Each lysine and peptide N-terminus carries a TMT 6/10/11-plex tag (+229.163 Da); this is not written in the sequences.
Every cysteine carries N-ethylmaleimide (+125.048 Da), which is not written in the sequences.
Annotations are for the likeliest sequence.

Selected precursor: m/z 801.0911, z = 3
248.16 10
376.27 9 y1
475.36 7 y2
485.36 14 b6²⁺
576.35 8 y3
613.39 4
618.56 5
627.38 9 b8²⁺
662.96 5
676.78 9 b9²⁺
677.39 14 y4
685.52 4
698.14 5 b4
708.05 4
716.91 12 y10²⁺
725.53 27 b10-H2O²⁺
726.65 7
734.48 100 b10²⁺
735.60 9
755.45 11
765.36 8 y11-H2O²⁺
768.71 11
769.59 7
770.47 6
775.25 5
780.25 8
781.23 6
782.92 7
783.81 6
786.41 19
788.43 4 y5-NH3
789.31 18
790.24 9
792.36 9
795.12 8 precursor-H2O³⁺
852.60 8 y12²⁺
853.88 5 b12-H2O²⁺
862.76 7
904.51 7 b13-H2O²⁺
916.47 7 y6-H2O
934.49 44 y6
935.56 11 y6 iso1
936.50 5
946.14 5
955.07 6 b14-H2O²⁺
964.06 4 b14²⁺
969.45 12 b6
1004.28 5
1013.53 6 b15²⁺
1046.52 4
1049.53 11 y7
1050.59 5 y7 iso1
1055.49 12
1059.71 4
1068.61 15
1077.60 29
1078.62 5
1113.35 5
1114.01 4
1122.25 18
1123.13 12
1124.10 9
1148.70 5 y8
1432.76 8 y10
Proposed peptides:
- HTTERDFHVDEQTTVK	high
Molecular formula: C98[13C]8H167N27[15N]2O34; Cleavages seen: 9 of 15; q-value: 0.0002; Taxon: Bos taurus; Measured neutral mass: 2400.251 Da

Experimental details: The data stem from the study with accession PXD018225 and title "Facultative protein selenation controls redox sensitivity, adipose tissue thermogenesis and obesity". Species sampled: Mus musculus. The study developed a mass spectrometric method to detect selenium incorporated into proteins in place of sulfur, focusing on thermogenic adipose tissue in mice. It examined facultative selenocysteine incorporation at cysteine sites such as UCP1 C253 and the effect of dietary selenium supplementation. Peptides were generated by digestion with trypsin. The measurements used LTQ Orbitrap Velos as the mass spectrometer and CID for fragmentation. Fragment tolerance: 0.5 m/z.